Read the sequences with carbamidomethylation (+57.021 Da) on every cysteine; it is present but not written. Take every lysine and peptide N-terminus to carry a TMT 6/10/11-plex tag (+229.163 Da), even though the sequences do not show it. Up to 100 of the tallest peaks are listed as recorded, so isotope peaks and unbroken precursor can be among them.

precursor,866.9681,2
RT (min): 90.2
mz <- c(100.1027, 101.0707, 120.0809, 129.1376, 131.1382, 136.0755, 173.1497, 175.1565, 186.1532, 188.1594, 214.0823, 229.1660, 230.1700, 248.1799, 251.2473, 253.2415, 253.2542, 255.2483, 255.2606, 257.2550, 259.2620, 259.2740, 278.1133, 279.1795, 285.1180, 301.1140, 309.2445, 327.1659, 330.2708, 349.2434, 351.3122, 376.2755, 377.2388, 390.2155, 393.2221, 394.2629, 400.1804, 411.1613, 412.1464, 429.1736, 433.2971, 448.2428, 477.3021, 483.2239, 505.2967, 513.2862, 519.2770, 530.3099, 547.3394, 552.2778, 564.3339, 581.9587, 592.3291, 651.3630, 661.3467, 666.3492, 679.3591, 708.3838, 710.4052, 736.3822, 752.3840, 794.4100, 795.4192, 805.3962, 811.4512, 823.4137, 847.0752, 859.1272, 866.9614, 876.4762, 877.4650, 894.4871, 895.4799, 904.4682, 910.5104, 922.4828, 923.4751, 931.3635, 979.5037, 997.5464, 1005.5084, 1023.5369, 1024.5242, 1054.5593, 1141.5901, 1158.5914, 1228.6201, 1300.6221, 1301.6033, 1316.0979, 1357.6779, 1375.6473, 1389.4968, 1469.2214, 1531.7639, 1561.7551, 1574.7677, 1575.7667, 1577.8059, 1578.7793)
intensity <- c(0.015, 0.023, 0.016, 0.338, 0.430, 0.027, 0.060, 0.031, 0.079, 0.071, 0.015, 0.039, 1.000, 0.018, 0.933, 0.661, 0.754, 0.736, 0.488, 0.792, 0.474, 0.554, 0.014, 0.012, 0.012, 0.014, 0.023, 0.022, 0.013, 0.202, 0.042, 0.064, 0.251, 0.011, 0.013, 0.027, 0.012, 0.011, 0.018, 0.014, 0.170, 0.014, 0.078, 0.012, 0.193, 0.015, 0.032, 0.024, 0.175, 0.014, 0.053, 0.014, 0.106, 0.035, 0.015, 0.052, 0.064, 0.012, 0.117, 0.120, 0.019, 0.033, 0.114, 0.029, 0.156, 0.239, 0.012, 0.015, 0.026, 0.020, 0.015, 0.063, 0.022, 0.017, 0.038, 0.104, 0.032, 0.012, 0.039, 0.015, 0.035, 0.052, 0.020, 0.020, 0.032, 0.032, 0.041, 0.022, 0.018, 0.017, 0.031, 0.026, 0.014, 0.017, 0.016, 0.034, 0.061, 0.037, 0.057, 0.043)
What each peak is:
  101.07 imm. Q
  120.08 imm. F
  129.14 reporter
  131.14 reporter
  136.08 imm. Y
  230.17 intact tag
  349.24 a1
  376.28 y1
  377.24 b1
  433.30 y2
  477.30 a2
  505.30 b2
  519.28 y8-NH3++
  530.31 y3-NH3
  547.34 y3
  564.33 a3
  592.33 b3
  651.36 a4
  661.35 b4-H2O
  679.36 b4
  708.38 a5
  710.41 y4
  736.38 b5
  795.42 a6
  805.40 b6-H2O
  811.45 y5
  823.41 b6
  866.96 p++
  894.49 a7
  904.47 b7-H2O
  910.51 y6
  922.48 b7
  997.55 y7
  1005.51 b8-H2O
  1023.54 b8
  1054.56 y8
  1300.62 b10
Shortlist: {"FQSSGSVTYNGK": "secure, 99%"}
Elemental formula: C71[13C]8H123N17[15N]2O24
Share of listed intensity explained: 40%
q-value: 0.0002
Protein's organism: Mytilus galloprovincialis

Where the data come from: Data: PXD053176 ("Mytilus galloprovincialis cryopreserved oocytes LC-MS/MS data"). The specimen is from Mytilus galloprovincialis. The sample: material: oocytes; multiplexed conditions: seawater control, DMSO 1.5 M, ethylene glycol 1.5 M, each cryoprotectant with flash freezing or monitored slow freezing; fraction: 6. For digestion, trypsin was used. Source instrument: LTQ Orbitrap Elite.